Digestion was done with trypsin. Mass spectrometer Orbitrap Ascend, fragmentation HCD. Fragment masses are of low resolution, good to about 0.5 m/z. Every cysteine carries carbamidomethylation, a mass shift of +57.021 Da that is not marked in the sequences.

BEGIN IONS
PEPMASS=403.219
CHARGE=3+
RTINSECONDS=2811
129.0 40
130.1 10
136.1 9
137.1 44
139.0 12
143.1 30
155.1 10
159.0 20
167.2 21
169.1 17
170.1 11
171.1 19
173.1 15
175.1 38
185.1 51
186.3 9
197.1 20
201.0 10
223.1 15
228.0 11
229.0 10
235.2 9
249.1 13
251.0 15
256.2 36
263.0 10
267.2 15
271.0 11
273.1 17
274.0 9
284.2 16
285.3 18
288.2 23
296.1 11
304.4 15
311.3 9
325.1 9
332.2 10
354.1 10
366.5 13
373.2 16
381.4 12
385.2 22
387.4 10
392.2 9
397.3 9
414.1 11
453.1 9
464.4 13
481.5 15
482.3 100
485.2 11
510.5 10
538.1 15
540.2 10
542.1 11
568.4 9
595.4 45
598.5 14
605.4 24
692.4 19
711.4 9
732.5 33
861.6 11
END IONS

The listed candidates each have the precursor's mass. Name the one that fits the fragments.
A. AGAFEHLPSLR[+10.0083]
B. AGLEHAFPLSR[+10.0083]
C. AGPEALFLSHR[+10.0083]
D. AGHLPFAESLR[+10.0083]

Select A (AGAFEHLPSLR[+10.0083]). Matched b and y ion counts: 10 for A, 6 for B, 4 for C and 7 for D.

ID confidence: very strong, 99%
Annotated peaks:
482.3	y4
185.1	y1
595.4	y5
129.0	b2
732.5	y6
385.2	y3
861.6	y7
397.3	p-H2O^3